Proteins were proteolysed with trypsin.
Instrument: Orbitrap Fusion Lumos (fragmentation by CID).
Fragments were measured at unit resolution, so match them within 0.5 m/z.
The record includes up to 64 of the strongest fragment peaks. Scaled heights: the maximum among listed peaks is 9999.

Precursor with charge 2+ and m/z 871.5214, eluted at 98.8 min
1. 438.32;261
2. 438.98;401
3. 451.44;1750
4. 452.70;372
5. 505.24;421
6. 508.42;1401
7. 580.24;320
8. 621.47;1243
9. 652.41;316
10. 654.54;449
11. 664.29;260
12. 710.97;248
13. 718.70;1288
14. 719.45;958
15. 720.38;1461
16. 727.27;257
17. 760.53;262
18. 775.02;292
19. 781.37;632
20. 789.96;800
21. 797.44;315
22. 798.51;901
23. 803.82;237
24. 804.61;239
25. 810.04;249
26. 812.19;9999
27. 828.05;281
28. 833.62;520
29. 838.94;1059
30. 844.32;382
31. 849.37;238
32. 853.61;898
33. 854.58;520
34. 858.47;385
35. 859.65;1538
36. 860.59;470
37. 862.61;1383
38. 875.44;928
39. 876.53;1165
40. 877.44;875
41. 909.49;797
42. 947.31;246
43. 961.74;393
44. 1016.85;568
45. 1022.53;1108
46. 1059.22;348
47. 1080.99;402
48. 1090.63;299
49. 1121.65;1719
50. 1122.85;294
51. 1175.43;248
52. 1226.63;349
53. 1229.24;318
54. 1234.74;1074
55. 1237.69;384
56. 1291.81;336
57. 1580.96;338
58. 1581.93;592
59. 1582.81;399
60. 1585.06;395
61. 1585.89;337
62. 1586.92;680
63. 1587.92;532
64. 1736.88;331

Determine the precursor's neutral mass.
(m/z − 1.00728) × 2 = 1741.028 Da.

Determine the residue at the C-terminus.
It is lysine (K).

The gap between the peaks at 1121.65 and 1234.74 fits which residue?
Here the gap is 113.09, a match for leucine or isoleucine (L/I) with its residue mass of 113.08.

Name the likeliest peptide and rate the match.
(+304.21)-AEFEQIVLGK(+304.21) (prob. 99%)

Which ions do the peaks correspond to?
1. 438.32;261 ?
2. 438.98;401 ?
3. 451.44;1750 y1
4. 452.70;372 ?
5. 505.24;421 b2
6. 508.42;1401 y2
7. 580.24;320 ?
8. 621.47;1243 y3
9. 652.41;316 b3
10. 654.54;449 ?
11. 664.29;260 ?
12. 710.97;248 ?
13. 718.70;1288 ?
14. 719.45;958 ?
15. 720.38;1461 y4
16. 727.27;257 ?
17. 760.53;262 ?
18. 775.02;292 ?
19. 781.37;632 b4
20. 789.96;800 ?
21. 797.44;315 ?
22. 798.51;901 ?
23. 803.82;237 ?
24. 804.61;239 ?
25. 810.04;249 ?
26. 812.19;9999 ?
27. 828.05;281 ?
28. 833.62;520 y5
29. 838.94;1059 ?
30. 844.32;382 ?
31. 849.37;238 ?
32. 853.61;898 ?
33. 854.58;520 ?
34. 858.47;385 ?
35. 859.65;1538 ?
36. 860.59;470 ?
37. 862.61;1383 precursor-H2O 2+
38. 875.44;928 ?
39. 876.53;1165 ?
40. 877.44;875 ?
41. 909.49;797 b5
42. 947.31;246 ?
43. 961.74;393 y6
44. 1016.85;568 ?
45. 1022.53;1108 b6
46. 1059.22;348 ?
47. 1080.99;402 ?
48. 1090.63;299 y7
49. 1121.65;1719 b7
50. 1122.85;294 b7 13C
51. 1175.43;248 ?
52. 1226.63;349 ?
53. 1229.24;318 ?
54. 1234.74;1074 b8
55. 1237.69;384 y8
56. 1291.81;336 b9
57. 1580.96;338 ?
58. 1581.93;592 ?
59. 1582.81;399 ?
60. 1585.06;395 ?
61. 1585.89;337 ?
62. 1586.92;680 ?
63. 1587.92;532 ?
64. 1736.88;331 ?

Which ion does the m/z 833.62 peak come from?
m/z 833.62 represents y5, namely the last 5 residues (IVLGK), charge 1+.

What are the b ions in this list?
b2, b3, b4, b5, b6, b7, b8 and b9.